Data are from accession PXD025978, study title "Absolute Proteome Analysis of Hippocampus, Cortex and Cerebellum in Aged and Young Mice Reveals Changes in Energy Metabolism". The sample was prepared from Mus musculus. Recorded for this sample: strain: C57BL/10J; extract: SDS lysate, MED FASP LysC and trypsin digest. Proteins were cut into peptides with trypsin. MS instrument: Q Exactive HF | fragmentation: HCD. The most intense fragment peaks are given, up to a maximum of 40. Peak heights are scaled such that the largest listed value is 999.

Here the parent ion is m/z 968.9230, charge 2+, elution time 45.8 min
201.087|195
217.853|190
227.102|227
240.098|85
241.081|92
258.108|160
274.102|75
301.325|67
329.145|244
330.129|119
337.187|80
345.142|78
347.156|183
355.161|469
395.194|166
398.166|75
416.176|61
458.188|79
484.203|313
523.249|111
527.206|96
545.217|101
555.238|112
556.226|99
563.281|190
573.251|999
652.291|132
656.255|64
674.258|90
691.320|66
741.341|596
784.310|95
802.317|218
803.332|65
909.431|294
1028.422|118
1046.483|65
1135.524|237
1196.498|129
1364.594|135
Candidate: SEGAAEEQPEPAPAPEQEA
How sure: secure
PTMs: none
Explained intensity: 92%
Cleavages seen: 10 of 18
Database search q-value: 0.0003
Source protein: Brain acid soluble protein 1 (Basp1, Q91XV3)
Residues: 92-110
Species: Mus musculus
Peak assignments: 201.087: y2-H2O | 227.102: internal PE | 240.098: internal EQ-H2O | 258.108: internal EQ | 274.102: b3 | 329.145: y3-H2O | 330.129: y3-NH3 | 337.187: internal PAPA | 345.142: b4 | 347.156: y3 | 355.161: internal EQP | 395.194: internal PEPA | 398.166: b5-H2O | 416.176: b5 | 458.188: y4-H2O | 484.203: internal EEQP | 523.249: internal PAPEQ | 527.206: b6-H2O | 545.217: b6 | 555.238: y5-H2O | 556.226: y5-NH3 | 563.281: internal PEPAPA | 573.251: y5 | 652.291: internal PAPEQE | 656.255: b7-H2O | 674.258: b7 | 741.341: y7 | 784.310: b8-H2O | 802.317: b8 | 909.431: y9 | 1028.422: b10 | 1135.524: y11 | 1196.498: b12 | 1364.594: b14